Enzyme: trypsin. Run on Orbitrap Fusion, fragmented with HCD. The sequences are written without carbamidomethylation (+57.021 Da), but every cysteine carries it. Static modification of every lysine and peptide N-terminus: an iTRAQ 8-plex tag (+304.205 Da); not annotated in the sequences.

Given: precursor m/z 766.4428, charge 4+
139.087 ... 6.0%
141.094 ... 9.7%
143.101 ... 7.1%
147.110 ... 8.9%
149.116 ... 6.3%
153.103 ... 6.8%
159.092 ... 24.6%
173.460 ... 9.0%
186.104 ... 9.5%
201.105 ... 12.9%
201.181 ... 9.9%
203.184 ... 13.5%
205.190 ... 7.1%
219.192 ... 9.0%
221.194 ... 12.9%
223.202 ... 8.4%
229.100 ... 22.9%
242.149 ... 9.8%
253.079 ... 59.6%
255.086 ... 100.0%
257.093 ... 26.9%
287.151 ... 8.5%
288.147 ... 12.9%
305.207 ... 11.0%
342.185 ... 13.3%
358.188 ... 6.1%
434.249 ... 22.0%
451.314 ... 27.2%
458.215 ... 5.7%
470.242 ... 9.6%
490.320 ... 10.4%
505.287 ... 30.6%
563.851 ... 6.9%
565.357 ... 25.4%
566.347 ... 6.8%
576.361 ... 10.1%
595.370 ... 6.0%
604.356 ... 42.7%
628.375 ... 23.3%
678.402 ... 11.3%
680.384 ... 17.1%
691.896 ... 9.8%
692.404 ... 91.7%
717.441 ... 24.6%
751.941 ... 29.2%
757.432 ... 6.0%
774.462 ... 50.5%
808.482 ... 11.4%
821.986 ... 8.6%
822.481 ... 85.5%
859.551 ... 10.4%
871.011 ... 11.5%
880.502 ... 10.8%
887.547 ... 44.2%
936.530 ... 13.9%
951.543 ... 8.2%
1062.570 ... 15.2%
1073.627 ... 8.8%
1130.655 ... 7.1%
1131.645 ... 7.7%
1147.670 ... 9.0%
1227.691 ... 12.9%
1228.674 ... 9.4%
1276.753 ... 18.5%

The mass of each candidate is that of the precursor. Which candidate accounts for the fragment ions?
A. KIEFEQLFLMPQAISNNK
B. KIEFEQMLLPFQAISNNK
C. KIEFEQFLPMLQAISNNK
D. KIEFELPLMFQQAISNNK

Option: C; peptide: KIEFEQFLPMLQAISNNK. Totals of matched b and y ions: 7 for A, 7 for B, 9 for C and 5 for D.

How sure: confident
Fragment annotation:
y(1)	451.314
y(2)	565.357
b(3)++	490.320
b(4)++	563.851
b(5)++	628.375
b(6)++	692.404
b(8)++	822.481
b(9)++	871.011
b(10)++	936.530
b(7)-NH3++	757.432
internal LPM	342.185
internal PMLQ	470.242